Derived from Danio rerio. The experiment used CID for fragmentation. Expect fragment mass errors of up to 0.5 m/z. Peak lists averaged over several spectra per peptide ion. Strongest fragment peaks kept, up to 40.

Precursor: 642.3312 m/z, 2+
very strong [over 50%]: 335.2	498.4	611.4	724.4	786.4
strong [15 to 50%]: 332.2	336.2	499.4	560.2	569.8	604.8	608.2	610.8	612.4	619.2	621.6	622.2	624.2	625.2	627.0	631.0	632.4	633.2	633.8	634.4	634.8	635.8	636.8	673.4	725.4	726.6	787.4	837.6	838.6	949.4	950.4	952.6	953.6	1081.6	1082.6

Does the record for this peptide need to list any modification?
The answer is no.

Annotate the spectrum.
335.2 y3, 498.4 y4, 611.4 y5, 724.4 y6, 837.6 y7, 952.6 y8, 1081.6 y9, 332.2 b3, 560.2 b5, 673.4 b6, 786.4 b7, 949.4 b8, 633.2 precursor-H2O 2+, 499.4 y4 isotope, 612.4 y5 isotope, 725.4 y6 isotope, 787.4 b7 isotope, 950.4 b8 isotope, 953.6 y8 isotope

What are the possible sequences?
1. MAEDLILYSTK, near certain

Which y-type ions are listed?
y3, y4, y5, y6, y7, y8 and y9.